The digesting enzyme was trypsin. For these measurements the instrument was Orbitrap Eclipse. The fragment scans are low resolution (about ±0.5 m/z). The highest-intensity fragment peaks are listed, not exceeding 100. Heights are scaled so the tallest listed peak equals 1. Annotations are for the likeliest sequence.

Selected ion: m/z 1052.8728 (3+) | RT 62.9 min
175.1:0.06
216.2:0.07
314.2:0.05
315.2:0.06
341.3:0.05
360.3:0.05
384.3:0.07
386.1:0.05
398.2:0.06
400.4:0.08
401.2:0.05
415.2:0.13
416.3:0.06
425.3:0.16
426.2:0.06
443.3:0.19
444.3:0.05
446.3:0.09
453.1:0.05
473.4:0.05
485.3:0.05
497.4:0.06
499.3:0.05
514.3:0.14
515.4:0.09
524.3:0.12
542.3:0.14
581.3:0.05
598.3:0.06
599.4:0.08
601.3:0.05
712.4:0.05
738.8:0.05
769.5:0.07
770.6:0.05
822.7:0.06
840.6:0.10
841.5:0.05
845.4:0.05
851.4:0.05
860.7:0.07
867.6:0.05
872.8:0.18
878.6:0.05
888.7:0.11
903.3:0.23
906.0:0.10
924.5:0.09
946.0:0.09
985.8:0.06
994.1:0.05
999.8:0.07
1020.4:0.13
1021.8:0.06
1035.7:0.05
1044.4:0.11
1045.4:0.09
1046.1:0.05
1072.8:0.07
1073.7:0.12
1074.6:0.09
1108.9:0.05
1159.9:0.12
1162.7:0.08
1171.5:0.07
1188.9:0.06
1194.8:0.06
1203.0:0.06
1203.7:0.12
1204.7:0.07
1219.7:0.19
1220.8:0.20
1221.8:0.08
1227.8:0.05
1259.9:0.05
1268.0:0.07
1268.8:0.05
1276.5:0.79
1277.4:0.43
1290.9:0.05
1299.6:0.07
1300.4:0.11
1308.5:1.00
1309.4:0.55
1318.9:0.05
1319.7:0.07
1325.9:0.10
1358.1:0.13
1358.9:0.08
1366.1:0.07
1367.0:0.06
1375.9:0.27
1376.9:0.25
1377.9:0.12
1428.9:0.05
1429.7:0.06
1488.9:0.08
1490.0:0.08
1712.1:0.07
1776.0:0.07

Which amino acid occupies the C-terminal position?
Arginine (R)

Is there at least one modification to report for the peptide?
Yes. Reportable: oxidation on M26.

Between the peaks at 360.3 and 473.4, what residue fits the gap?
The observed gap, 113.1, agrees with the residue mass of leucine or isoleucine (L/I), 113.1.

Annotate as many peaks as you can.
175.1: y1 +R
360.3: y3 +QG
473.4: y4 +L
601.3: y5 +Q
851.4: y7 +LH
1227.8: y11
1428.9: y14 +GSG
1776.0: y17 +PHL
888.7: y17^2
1159.9: y23^2
1259.9: y25^2 +LS
1308.5: y26^2 +P
872.8: y26^3
1358.1: y27^2 +V
216.2: b3 +GAS
443.3: b6 +GGL
542.3: b7 +V
425.3: b6-H2O
524.3: b7-H2O
415.2: a6
514.3: a7
426.2: b6-H2O iso1
444.3: b6 iso1
1429.7: y14 iso1

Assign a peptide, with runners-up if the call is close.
{"GASGGLVPLSTQGGQAPHLGSGAASM[Oxidation]LHQLQGR": 0.99}